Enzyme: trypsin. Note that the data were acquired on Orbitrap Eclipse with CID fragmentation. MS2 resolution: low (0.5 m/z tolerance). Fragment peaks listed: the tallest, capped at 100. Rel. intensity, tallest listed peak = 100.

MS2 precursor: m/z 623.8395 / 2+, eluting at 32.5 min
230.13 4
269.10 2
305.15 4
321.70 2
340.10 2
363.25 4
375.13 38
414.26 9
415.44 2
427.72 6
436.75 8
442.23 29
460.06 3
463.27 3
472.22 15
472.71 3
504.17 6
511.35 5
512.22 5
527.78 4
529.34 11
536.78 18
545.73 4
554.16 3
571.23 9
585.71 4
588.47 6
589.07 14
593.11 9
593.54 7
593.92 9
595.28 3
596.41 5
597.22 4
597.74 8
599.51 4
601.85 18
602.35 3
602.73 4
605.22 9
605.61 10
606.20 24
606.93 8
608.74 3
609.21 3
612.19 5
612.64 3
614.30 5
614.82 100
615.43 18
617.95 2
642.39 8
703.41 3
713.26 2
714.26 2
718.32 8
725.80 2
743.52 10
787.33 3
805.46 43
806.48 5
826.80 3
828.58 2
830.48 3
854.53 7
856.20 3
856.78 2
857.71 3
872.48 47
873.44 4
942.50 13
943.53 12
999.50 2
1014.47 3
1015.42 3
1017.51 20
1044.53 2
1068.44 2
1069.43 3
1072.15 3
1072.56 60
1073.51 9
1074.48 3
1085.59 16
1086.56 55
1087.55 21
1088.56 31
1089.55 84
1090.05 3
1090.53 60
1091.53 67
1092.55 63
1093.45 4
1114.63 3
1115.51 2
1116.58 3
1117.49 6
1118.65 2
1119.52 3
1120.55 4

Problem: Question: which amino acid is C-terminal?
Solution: Arginine, R.

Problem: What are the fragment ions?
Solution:
y3 +AER: 375.13
y4 +E: 504.17
y5 +T: 605.22
y6 +L: 718.32
y7 +S: 805.46
b1 +[TMTpro]-H: 442.23
b2 +S: 529.34
b3 +L: 642.39
b4 +T: 743.52
b5 +E: 872.48
b6 +A: 943.53
b6²⁺: 472.22
b7 +E: 1072.56
b7²⁺: 536.78
b2-H2O: 511.35
b5-H2O: 854.53
a1: 414.26
a7: 1044.53
precursor-H2O²⁺: 614.82
y7+i: 806.48
b5+i: 873.44
b7+i: 1073.51

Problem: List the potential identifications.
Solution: [TMTpro]-HSLTEAER (0.99)

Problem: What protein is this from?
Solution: Xaa-Pro aminopeptidase (KY5_3975, A0A291QC02), residues 152 to 159.